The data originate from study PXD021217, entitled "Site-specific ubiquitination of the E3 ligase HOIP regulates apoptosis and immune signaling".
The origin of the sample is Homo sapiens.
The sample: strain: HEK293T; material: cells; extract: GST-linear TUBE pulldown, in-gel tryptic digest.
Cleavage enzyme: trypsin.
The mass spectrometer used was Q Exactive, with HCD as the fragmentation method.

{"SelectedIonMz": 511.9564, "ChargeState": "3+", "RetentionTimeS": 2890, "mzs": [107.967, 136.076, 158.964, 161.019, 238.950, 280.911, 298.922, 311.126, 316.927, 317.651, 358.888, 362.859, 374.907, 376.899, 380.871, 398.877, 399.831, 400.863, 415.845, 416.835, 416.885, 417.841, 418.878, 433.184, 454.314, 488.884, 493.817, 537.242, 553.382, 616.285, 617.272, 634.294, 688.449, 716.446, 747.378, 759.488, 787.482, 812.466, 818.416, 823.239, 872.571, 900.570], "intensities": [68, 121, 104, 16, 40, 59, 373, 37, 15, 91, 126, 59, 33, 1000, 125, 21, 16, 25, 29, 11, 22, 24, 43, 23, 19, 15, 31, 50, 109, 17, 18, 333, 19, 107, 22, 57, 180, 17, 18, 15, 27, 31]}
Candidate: RLLAVYALPSW[+31.9898]GR 0.85
Chemical formula: C71H112N20O18 | Theoretical neutral mass: 1532.8463 Da | Error: +0.7 ppm | Share of listed intensity explained: 35% | Bonds covered: 6 of 12 | Source protein: E3 ubiquitin-protein ligase RNF31 (RNF31, Q96EP0) | Location: 646-658 | Neutral mass: 1532.847 Da
Annotation:
* 634.294 = y5
* 787.482 = b7
* 136.076 = imm. Y
* 553.382 = b5
* 716.446 = b6
* 317.651 = y5^2
* 759.488 = a7
* 537.242 = y4
* 900.570 = b8
* 872.571 = a8
* 433.184 = y3-NH3
* 747.378 = y6
* 688.449 = a6
* 454.314 = b4
* 818.416 = y7
* 617.272 = y5-NH3
* 616.285 = y5-H2O